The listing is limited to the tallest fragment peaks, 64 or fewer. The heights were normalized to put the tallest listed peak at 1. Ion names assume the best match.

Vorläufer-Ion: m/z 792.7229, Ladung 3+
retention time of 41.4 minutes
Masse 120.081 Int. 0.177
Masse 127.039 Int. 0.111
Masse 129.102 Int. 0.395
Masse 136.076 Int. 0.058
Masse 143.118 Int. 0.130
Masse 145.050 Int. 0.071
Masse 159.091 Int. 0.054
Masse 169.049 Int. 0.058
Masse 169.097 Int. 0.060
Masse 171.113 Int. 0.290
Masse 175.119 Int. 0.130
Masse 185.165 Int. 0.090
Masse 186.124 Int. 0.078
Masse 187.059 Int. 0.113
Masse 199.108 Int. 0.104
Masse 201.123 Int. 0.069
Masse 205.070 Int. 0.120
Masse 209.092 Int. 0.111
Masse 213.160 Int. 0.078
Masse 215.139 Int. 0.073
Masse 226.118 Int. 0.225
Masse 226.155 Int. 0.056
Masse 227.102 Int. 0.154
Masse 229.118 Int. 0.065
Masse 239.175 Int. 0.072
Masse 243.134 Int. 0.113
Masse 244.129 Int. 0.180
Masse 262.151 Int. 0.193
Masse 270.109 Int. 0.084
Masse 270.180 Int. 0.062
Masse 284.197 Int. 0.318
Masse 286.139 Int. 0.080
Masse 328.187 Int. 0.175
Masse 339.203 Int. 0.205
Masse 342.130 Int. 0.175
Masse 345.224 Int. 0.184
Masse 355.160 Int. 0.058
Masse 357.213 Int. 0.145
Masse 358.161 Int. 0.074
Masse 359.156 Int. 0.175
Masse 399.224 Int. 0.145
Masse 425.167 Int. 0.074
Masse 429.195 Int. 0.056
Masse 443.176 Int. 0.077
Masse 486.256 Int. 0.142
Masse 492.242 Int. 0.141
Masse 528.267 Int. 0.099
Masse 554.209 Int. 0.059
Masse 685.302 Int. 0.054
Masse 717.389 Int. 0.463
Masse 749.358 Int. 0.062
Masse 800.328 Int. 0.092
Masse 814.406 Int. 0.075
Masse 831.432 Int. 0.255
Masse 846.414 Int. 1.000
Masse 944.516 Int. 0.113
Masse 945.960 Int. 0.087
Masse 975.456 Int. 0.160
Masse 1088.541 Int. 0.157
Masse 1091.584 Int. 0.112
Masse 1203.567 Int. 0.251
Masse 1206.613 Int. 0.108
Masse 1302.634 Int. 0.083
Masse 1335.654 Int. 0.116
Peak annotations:
120.081  immonium F
175.119  y(1)
226.118  b(2)-H2O
227.102  b(2)-NH3
244.129  b(2)
262.151  y(2)
339.203  b(3)-H2O
342.130  internal PED
357.213  b(3)
358.161  internal LED
443.176  internal PEDT
486.256  b(4)
492.242  y(4)
685.302  internal PEDTLE
717.389  y(6)
814.406  y(7)-NH3
831.432  y(7)
944.516  y(8)
945.960  y(16)^2+
1091.584  y(9)
1206.613  y(10)
1335.654  y(11)
Possible identities: {"DKLEPEDTLEDFLNPKTESR": "near certain, 99%"}
PTMs: none; Elemental formula: C102H162N26O39; Intensity explained: 37%; Observed mass: 2375.147 Da
Apparently also in the isolation window: AVLVDLEPGTMDAVR, 2+, precursor 793.42. Ions: b(2) 171.113, b(3) 284.197, y(3) 345.224, y(7) 749.358, y(8) 846.414, y(9) 975.456, y(10) 1088.541, y(11) 1203.567, y(12) 1302.634

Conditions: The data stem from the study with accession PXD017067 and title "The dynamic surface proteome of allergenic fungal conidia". Recorded for this sample: organism: Alternaria alternata; material: resting conidia. For digestion, trypsin was used. Measured on Q Exactive.